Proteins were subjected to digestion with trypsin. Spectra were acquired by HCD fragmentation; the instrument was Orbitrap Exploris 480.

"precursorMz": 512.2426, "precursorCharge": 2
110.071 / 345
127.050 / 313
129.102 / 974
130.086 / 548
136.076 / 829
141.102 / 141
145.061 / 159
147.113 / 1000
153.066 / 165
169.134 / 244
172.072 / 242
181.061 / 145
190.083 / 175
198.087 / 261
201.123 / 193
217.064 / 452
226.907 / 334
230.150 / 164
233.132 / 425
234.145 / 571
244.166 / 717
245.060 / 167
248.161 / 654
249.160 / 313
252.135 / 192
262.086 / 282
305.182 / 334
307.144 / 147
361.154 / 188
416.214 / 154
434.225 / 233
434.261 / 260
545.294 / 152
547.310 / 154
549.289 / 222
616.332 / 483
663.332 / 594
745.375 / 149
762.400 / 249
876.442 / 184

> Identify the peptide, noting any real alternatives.
1. M(ox)NVNDSVTK | 0.99

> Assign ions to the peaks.
- 129.102: y1-H2O+
- 130.086: y1-NH3+
- 147.113: y1+
- 198.087: b2-CH4SO+
- 230.150: y2-H2O+
- 245.060: b2-NH3+
- 248.161: y2+
- 262.086: b2+
- 361.154: b3+
- 434.261: y4+
- 549.289: y5+
- 663.332: y6+
- 745.375: y7-NH3+
- 762.400: y7+
- 876.442: y8+